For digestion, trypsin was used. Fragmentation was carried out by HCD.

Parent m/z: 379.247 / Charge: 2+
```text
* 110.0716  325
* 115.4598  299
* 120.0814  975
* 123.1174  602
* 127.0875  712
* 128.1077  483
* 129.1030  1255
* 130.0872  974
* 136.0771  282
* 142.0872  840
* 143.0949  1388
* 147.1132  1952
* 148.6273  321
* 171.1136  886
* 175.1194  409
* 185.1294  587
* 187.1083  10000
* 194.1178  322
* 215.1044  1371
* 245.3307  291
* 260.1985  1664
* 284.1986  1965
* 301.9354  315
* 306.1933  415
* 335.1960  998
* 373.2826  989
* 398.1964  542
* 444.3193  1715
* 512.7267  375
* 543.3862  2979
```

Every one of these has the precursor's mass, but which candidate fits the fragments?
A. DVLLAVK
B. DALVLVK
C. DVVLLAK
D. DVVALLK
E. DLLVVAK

It is D, DVVALLK. Matched b and y ions: 3 for A, 1 for B, 4 for C, 6 for D and 1 for E.

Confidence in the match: very strong, 98%
Assigned peaks: 147.1132 -> y(1) | 260.1985 -> y(2) | 373.2826 -> y(3) | 444.3193 -> y(4) | 543.3862 -> y(5) | 215.1044 -> b(2) | 129.1030 -> y(1)-H2O | 130.0872 -> y(1)-NH3 | 187.1083 -> a(2) | 171.1136 -> int. VA | 185.1294 -> int. AL | 284.1986 -> int. VAL